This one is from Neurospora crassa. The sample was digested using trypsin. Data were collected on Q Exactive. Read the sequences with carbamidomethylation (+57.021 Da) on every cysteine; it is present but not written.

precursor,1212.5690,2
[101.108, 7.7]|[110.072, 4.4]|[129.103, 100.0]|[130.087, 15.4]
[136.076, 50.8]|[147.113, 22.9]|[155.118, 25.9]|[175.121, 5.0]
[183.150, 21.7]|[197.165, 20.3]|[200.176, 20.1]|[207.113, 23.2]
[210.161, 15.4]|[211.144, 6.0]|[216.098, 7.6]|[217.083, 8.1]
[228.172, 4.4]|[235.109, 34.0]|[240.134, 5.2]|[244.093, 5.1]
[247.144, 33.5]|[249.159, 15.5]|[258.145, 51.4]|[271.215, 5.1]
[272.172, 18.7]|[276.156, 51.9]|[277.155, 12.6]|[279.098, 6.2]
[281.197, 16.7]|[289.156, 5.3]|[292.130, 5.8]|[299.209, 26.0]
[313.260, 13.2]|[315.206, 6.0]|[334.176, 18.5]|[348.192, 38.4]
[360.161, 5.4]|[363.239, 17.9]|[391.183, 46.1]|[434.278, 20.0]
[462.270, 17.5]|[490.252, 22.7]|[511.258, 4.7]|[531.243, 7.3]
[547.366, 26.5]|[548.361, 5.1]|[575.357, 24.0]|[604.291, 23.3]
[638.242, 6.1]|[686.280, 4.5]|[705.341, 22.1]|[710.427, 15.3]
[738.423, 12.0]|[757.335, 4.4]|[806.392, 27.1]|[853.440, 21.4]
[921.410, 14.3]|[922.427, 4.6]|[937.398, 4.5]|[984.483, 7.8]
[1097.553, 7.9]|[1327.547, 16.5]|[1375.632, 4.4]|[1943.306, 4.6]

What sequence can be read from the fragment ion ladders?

Neutral precursor mass: 2423.123 Da, from m/z 1212.5690 at charge 2+.

y ions read from the C-terminal end; the starting point is water plus a proton (19.018):
y1 147.113: +128.095 = K
y2 276.156: +129.043 = E
y3 391.183: +115.027 = D
y4 490.252: +99.069 = V
y5 604.291: +114.039 = N
y6 705.341: +101.050 = T
y7 806.392: +101.051 = T
y8 921.410: +115.018 = D
y? 1327.547: +406.137 = a gap of unknown composition
Between the last y ion and the whole peptide (MH+): 1096.58 = a gap of unknown composition

b ladder, read from the N-terminal end, beginning with a proton (1.007):
b2 228.172: +227.165 = a gap (could be K + V, in either order)
b3 299.209: +71.037 = A
b4 462.270: +163.061 = Y
b5 575.357: +113.087 = L/I
b6 738.423: +163.066 = Y
b7 853.440: +115.017 = D
b8 984.483: +131.043 = M
b9 1097.553: +113.070 = L/I

These steps get as far as [227.165 Da]AYLYDML[406.137 Da]DTTNVDEK, leaving the gaps open. L = Leu or Ile.

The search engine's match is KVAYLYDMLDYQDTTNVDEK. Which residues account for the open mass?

227.165: KV, 227.163 by calculation
406.137: DYQ, 406.149 by calculation
Calculated mass 2423.120 Da; observed 2423.123 Da.

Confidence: 0.99
Annotated peaks: a1 at 101.108; y1-18 at 129.103; y1-17 at 130.087; imm. Y at 136.076; y1 at 147.113; a2 at 200.176; internal AY-28 at 207.113; b2-18 at 210.161; b2-17 at 211.144; internal TN at 216.098; internal DT at 217.083; b2 at 228.172; internal AY at 235.109; internal QD at 244.093; internal YL-28 at 249.159; y2-18 at 258.145; a3 at 271.215; y2 at 276.156; internal YL at 277.155; internal YD at 279.098; b3-18 at 281.197; internal YQ at 292.130; b3 at 299.209; internal VAY at 334.176; internal AYL at 348.192; internal DML at 360.161; y3 at 391.183; a4 at 434.278; b4 at 462.270; y4 at 490.252; internal AYLY at 511.258; b5 at 575.357; y5 at 604.291; y6 at 705.341; a6 at 710.427; b6 at 738.423; y7 at 806.392; b7 at 853.440; y8 at 921.410; b8 at 984.483; b9 at 1097.553; y11 at 1327.547